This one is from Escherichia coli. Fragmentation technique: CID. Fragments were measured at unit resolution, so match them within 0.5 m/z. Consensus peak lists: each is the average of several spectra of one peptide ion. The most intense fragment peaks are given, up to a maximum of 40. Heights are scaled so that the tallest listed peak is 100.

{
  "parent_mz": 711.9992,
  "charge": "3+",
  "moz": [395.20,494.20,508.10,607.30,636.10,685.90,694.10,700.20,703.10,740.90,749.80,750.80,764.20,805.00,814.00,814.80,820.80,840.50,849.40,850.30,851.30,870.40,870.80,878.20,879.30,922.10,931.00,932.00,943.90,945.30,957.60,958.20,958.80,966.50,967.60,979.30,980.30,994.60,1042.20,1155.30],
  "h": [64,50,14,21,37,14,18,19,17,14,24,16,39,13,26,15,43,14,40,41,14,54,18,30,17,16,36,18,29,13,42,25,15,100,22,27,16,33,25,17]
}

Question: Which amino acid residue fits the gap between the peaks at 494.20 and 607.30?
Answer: They sit 113.10 apart, and that matches leucine or isoleucine (L/I) (residue mass 113.08).

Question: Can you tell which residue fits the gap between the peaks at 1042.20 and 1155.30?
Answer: The peaks are 113.10 apart, matching leucine or isoleucine (L/I) with residue mass 113.08.

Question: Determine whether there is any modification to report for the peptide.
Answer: Yes, list oxidation on M17.

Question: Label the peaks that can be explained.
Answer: 395.20: y3, 494.20: y4, 607.30: y5, 850.30: y7, 979.30: y8, 685.90: y11++, 749.80: y13++, 814.00: y14++, 849.40: y15++, 931.00: y16++, 966.50: y17++, 508.10: b5, 636.10: b6, 1042.20: b10, 1155.30: b11, 820.80: b15++, 870.40: b16++, 943.90: b17++, 994.60: b18++, 740.90: y13-H2O++, 805.00: y14-H2O++, 840.50: y15-H2O++, 764.20: b8 or b14++, 851.30: y7 isotope, 980.30: y8 isotope

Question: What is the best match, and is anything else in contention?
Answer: {"AMAYAQGADYLEQDLVM(ox)TK": "99%"}

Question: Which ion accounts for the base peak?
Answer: m/z 966.50 = y17++; the last 17 residues (AYAQGADYLEQDLVMTK), charge 2+.